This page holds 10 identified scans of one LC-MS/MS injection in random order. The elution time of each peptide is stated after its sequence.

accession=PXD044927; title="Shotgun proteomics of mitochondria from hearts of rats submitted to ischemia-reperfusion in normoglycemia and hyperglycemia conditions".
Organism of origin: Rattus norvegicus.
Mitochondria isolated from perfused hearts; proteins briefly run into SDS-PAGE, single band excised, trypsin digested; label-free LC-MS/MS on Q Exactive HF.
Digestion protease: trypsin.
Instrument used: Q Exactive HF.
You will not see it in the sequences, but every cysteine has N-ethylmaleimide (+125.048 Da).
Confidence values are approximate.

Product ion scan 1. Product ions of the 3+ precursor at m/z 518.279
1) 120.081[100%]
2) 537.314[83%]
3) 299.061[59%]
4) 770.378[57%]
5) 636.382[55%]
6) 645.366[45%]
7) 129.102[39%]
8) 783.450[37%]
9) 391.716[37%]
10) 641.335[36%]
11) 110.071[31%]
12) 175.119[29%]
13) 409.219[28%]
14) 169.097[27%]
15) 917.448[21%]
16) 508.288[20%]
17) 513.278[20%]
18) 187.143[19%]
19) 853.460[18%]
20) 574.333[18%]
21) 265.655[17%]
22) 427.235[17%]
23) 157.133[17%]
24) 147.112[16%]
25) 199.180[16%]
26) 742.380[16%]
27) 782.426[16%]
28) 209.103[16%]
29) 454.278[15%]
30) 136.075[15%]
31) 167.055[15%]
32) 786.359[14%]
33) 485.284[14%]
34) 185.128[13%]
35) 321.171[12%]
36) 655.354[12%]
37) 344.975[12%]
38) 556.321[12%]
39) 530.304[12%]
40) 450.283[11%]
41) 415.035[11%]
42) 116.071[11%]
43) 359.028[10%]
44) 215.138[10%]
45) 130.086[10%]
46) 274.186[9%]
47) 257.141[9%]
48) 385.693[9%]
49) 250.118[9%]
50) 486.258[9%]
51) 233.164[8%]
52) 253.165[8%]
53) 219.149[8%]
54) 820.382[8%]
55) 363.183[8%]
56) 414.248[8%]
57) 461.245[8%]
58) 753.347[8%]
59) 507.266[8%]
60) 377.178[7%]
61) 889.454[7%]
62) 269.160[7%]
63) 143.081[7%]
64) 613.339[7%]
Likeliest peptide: LRENQEFVSFRK
ID confidence: 99%
Peak identities: 147.112 (y1) | 450.283 (y3) | 537.314 (y4) | 269.160 (y4(2+)) | 636.382 (y5) | 783.450 (y6) | 513.278 (b4) | 257.141 (b4(2+)) | 641.335 (b5) | 321.171 (b5(2+)) | 770.378 (b6) | 385.693 (b6(2+)) | 917.448 (b7) | 129.102 (y1-H2O) | 130.086 (y1-NH3) | 253.165 (b2-NH3) | 753.347 (b6-NH3) | 377.178 (b6-NH3(2+)) | 485.284 (a4) | 613.339 (a5) | 742.380 (a6) | 889.454 (a7) | 120.081 (imm F)
Eluted at 26.1 min

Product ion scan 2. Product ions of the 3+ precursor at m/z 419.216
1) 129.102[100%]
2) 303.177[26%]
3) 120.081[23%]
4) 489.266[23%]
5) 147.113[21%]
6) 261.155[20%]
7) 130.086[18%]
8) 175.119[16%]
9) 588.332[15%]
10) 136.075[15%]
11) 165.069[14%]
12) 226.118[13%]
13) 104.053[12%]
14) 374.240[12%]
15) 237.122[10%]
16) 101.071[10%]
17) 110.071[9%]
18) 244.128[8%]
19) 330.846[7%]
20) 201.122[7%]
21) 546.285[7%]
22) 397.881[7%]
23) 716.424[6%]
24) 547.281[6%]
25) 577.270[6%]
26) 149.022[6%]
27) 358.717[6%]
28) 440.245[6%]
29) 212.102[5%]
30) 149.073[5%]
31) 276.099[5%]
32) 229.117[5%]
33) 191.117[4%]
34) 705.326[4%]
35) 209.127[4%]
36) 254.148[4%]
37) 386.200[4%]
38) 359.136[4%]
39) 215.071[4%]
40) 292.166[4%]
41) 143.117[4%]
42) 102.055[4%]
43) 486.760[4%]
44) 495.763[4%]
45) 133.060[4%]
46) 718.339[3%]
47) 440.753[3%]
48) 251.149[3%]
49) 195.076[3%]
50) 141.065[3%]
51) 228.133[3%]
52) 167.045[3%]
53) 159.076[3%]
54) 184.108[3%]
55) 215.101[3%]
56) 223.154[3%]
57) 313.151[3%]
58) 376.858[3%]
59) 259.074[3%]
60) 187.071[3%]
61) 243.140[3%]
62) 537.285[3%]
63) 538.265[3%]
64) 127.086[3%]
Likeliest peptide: M[Oxidation]QTYKVDLNK
ID confidence: 99%
Peak identities: 147.113 (y1) | 261.155 (y2) | 374.240 (y3) | 489.266 (y4) | 588.332 (y5) | 716.424 (y6) | 358.717 (y6(2+)) | 440.245 (y7(2+)) | 276.099 (b2) | 129.102 (y1-H2O) | 130.086 (y1-NH3) | 244.128 (y2-NH3) | 546.285 (y9-NH3(2+)) | 212.102 (b2-CH4SO) | 259.074 (b2-NH3) | 313.151 (b3-CH4SO) | 359.136 (b3-H2O) | 397.881 (prec-CH4SO(3+)) | 101.071 (imm Q) | 104.053 (imm M) | 136.075 (imm Y)
Eluted at 20.6 min

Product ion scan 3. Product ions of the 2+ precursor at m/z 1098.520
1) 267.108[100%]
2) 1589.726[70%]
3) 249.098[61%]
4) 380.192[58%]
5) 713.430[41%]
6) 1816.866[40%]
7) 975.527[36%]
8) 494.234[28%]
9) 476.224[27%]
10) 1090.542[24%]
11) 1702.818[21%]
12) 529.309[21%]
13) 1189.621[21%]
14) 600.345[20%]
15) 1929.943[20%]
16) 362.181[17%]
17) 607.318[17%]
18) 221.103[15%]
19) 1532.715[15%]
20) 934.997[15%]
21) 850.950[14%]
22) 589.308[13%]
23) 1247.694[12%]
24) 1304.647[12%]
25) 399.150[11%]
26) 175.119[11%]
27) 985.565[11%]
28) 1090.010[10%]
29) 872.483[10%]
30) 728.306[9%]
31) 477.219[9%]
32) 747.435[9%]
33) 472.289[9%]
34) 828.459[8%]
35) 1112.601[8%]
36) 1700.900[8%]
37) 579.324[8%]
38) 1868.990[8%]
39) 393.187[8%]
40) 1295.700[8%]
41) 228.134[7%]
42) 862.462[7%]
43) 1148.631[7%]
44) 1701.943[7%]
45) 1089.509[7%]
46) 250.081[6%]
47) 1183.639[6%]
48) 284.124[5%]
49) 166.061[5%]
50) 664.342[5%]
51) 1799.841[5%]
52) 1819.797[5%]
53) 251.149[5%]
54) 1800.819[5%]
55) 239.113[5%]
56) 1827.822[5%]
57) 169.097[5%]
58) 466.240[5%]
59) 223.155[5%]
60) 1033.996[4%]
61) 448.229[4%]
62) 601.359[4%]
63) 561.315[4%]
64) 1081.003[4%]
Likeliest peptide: EHINLGCDVDFDIAGPSIR
ID confidence: 99%
Peak identities: 175.119 (y1) | 472.289 (y4) | 529.309 (y5) | 600.345 (y6) | 713.430 (y7) | 828.459 (y8) | 975.527 (y9) | 1090.542 (y10) | 1189.621 (y11) | 1304.647 (y12) | 1532.715 (y13) | 1589.726 (y14) | 1702.818 (y15) | 1816.866 (y16) | 1929.943 (y17) | 1033.996 (y18(2+)) | 267.108 (b2) | 380.192 (b3) | 494.234 (b4) | 607.318 (b5) | 664.342 (b6) | 1799.841 (y16-NH3) | 249.098 (b2-H2O) | 362.181 (b3-H2O) | 476.224 (b4-H2O) | 589.308 (b5-H2O) | 239.113 (a2) | 466.240 (a4) | 579.324 (a5) | 1089.509 (prec-H2O(2+)) | 1090.010 (prec-NH3(2+)) | 223.155 (int HI-CO) | 228.134 (int IN) | 251.149 (int HI)
Eluted at 79.6 min

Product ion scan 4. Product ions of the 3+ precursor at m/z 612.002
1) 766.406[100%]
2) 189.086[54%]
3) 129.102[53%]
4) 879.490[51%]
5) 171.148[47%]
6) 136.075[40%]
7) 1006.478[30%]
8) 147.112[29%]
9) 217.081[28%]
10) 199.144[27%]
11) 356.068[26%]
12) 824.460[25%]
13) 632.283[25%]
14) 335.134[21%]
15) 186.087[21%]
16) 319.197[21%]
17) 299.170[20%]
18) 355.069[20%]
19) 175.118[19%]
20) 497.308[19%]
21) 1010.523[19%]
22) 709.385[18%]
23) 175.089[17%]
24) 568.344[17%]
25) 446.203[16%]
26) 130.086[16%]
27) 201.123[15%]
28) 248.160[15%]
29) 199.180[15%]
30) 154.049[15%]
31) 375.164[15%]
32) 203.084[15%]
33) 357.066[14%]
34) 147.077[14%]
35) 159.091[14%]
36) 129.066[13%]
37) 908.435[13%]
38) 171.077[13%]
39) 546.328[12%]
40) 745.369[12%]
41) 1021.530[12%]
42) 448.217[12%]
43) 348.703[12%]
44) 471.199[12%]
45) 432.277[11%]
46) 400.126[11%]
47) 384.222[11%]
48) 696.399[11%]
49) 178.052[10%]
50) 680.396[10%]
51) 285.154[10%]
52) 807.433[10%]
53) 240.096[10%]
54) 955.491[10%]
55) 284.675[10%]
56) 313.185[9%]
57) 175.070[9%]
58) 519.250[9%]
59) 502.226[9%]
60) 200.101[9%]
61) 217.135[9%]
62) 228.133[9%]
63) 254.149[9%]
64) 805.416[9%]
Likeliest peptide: VVGQLAQQMIGYNLATK
ID confidence: 99%
Peak identities: 147.112 (y1) | 248.160 (y2) | 319.197 (y3) | 432.277 (y4) | 546.328 (y5) | 709.385 (y6) | 766.406 (y7) | 879.490 (y8) | 1010.523 (y9) | 199.144 (b2) | 384.222 (b4) | 497.308 (b5) | 568.344 (b6) | 696.399 (b7) | 824.460 (b8) | 955.491 (b9) | 129.102 (y1-H2O) | 130.086 (y1-NH3) | 807.433 (b8-NH3) | 171.148 (a2) | 186.087 (int GQ) | 200.101 (int AQ) | 228.133 (int NL) | 285.154 (int VGQ) | 299.170 (int GQL) | 313.185 (int QLA) | 335.134 (int GYN) | 448.217 (int IGYN) | 136.075 (imm Y)
Eluted at 68.9 min

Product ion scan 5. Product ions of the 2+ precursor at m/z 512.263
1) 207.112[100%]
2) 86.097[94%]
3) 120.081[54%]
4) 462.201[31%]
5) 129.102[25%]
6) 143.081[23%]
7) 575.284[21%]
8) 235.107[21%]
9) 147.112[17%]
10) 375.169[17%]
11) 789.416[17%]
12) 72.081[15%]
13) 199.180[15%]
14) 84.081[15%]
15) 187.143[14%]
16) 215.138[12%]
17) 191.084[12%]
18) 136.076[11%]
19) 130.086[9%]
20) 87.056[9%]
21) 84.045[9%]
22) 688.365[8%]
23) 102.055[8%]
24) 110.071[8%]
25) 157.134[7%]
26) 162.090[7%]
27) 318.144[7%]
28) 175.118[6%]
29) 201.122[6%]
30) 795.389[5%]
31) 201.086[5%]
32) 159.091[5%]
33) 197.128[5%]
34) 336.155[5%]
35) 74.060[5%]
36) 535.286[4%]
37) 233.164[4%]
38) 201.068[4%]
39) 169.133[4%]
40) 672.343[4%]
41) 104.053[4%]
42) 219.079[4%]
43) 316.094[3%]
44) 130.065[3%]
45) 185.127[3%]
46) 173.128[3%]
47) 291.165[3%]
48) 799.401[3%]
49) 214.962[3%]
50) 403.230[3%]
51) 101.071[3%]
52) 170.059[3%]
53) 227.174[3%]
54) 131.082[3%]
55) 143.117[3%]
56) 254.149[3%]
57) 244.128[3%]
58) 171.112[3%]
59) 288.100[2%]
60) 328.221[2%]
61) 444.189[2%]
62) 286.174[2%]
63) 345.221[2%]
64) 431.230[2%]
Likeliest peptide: SFTLISCK
ID confidence: 99%
Peak identities: 147.112 (y1) | 375.169 (y2) | 462.201 (y3) | 575.284 (y4) | 688.365 (y5) | 789.416 (y6) | 235.107 (b2) | 336.155 (b3) | 129.102 (y1-H2O) | 130.086 (y1-NH3) | 444.189 (y3-H2O) | 318.144 (b3-H2O) | 431.230 (b4-H2O) | 207.112 (a2) | 173.128 (int IS-CO) | 187.143 (int TL-CO) | 197.128 (int TL-H2O) | 199.180 (int LI-CO) | 201.122 (int IS) | 215.138 (int TL) | 227.174 (int LI) | 288.100 (int SC-CO) | 316.094 (int SC) | 328.221 (int TLI) | 74.060 (imm T) | 84.081 (imm K-NH3) | 86.097 (imm L/I) | 120.081 (imm F)
Eluted at 62.4 min

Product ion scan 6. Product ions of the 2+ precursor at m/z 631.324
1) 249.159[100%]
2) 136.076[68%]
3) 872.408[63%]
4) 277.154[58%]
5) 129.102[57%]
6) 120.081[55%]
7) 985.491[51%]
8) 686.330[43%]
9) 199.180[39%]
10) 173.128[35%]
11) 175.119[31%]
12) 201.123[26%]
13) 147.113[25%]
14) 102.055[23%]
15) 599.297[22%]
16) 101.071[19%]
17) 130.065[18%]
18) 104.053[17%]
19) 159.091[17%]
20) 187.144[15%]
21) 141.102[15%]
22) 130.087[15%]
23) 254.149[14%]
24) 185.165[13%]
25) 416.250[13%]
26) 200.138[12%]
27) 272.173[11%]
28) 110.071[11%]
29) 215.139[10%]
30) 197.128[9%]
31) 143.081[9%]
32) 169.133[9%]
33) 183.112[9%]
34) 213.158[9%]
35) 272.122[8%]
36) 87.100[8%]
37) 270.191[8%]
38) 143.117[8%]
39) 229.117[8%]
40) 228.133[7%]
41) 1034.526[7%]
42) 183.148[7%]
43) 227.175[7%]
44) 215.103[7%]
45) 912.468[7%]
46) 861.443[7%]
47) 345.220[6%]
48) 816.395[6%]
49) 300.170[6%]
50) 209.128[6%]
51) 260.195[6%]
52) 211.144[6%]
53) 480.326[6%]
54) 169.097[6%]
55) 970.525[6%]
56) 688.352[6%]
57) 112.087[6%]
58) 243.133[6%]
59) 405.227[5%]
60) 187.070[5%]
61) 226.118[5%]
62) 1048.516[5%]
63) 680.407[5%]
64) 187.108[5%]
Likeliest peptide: YIIWSPVCR
ID confidence: 99%
Peak identities: 175.119 (y1) | 599.297 (y4) | 686.330 (y5) | 872.408 (y6) | 985.491 (y7) | 277.154 (b2) | 249.159 (a2) | 112.087 (imm R-NH3) | 136.076 (imm Y) | 159.091 (imm W)
Eluted at 76.6 min

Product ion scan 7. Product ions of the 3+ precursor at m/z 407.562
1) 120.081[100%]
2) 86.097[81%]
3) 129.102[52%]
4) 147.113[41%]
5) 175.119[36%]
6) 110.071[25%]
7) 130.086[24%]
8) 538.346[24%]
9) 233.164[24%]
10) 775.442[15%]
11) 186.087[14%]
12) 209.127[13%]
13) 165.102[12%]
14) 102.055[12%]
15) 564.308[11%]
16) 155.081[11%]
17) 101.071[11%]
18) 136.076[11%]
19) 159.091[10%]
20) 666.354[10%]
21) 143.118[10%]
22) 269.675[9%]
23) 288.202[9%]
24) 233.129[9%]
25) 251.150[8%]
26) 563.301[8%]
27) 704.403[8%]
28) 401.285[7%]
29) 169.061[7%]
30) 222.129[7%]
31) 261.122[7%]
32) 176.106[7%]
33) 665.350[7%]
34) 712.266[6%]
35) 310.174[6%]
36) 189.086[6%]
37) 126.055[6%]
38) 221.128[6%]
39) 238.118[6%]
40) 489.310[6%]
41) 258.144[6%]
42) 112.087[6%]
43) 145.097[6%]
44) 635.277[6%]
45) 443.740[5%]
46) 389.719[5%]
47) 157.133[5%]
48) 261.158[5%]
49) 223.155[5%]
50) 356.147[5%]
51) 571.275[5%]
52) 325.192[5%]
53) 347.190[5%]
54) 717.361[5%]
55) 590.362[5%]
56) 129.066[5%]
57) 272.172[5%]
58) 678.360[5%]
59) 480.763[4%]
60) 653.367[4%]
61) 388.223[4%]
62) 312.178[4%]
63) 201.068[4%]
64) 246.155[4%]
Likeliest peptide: IFGQANTSVKR
ID confidence: 99%
Peak identities: 175.119 (y1) | 489.310 (y4) | 590.362 (y5) | 704.403 (y6) | 775.442 (y7) | 388.223 (y7(2+)) | 480.763 (y9(2+)) | 261.158 (b2) | 443.740 (y8-NH3(2+)) | 233.164 (a2) | 86.097 (imm L/I) | 101.071 (imm Q) | 112.087 (imm R-NH3) | 120.081 (imm F)
Eluted at 18.0 min

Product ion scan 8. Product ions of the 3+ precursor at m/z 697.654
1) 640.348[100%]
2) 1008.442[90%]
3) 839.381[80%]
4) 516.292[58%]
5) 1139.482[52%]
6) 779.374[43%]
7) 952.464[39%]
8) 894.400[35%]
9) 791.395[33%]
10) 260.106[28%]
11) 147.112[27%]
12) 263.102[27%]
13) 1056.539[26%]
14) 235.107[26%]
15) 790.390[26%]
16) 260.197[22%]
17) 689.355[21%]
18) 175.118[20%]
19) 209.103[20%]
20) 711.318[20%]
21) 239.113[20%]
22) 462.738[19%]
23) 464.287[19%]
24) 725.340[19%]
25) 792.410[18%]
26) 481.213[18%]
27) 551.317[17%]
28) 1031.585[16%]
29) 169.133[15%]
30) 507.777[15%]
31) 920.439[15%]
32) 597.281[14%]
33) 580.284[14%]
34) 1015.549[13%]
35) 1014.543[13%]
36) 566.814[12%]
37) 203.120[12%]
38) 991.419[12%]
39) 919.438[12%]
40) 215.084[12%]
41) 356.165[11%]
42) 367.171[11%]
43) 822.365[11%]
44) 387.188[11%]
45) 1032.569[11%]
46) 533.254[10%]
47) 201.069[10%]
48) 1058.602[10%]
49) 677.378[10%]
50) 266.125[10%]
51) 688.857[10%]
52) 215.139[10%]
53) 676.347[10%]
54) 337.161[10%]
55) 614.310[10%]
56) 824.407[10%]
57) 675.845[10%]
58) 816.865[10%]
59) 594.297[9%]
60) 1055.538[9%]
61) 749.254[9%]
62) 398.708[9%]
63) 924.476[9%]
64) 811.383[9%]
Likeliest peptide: GAMVTHQNIMNDCSGFIK
ID confidence: 99%
Peak identities: 147.112 (y1) | 260.197 (y2) | 464.287 (y4) | 551.317 (y5) | 779.374 (y6) | 894.400 (y7) | 1008.442 (y8) | 1139.482 (y9) | 260.106 (b3) | 597.281 (b6) | 725.340 (b7) | 839.381 (b8) | 952.464 (b9) | 991.419 (y8-NH3) | 533.254 (b10-H2O(2+)) | 811.383 (a8) | 924.476 (a9) | 367.171 (int THQ) | 481.213 (int THQN)
Eluted at 58.1 min

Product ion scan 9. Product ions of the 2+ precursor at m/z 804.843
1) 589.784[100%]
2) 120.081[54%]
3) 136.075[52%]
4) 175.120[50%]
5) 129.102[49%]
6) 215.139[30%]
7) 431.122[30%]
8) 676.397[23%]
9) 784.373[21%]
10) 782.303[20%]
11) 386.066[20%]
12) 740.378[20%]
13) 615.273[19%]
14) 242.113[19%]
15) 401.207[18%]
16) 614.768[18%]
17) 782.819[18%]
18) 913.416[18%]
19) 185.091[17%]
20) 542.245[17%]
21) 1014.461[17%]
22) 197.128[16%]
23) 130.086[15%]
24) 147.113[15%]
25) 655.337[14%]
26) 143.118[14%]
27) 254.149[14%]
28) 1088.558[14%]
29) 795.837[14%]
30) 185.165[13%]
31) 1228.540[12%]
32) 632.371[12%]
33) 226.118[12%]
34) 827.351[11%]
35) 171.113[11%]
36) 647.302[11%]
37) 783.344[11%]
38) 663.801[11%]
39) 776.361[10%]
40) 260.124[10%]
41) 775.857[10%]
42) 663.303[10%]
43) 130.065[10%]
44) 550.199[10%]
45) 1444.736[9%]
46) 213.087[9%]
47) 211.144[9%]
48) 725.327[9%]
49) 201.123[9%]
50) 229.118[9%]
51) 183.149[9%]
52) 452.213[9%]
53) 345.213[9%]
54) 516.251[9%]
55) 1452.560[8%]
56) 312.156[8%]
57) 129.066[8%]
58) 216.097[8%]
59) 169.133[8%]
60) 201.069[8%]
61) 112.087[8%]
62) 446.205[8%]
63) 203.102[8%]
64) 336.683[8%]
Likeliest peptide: CSDFTEEICRR
ID confidence: 99%
Peak identities: 175.120 (y1) | 401.207 (y5(2+)) | 516.251 (y7(2+)) | 589.784 (y8(2+)) | 647.302 (y9(2+)) | 431.122 (b3) | 542.245 (y3-NH3) | 655.337 (y4-NH3) | 784.373 (y5-NH3) | 913.416 (y6-NH3) | 1014.461 (y7-NH3) | 201.069 (a1) | 795.837 (prec-H2O(2+)) | 112.087 (imm R-NH3) | 120.081 (imm F)
Eluted at 71.9 min

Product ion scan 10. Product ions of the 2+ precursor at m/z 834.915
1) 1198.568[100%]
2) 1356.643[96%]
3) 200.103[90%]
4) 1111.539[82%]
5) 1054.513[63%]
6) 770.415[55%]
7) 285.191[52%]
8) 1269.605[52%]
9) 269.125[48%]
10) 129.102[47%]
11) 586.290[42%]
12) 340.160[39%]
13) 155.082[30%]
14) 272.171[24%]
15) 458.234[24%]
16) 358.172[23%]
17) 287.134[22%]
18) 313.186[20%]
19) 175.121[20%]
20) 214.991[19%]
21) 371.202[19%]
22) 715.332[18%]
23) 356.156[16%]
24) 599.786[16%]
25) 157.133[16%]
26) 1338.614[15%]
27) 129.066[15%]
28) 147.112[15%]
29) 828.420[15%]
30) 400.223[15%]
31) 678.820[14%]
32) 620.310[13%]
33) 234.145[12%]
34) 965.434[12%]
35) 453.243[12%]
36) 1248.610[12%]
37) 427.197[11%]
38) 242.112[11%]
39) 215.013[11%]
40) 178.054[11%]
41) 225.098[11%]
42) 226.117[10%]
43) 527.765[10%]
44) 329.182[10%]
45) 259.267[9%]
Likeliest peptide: AGAISASGPELEGASHSK
ID confidence: 99%
Peak identities: 147.112 (y1) | 234.145 (y2) | 371.202 (y3) | 458.234 (y4) | 586.290 (y6) | 715.332 (y7) | 828.420 (y8) | 1054.513 (y10) | 527.765 (y10(2+)) | 1111.539 (y11) | 1198.568 (y12) | 599.786 (y12(2+)) | 1269.605 (y13) | 1356.643 (y14) | 678.820 (y14(2+)) | 129.066 (b2) | 200.103 (b3) | 313.186 (b4) | 400.223 (b5) | 129.102 (y1-H2O) | 1338.614 (y14-H2O) | 453.243 (b6-H2O) | 285.191 (a4) | 155.082 (int GP) | 225.098 (int SH) | 242.112 (int SGP) | 329.182 (int GAIS)
Eluted at 24.6 min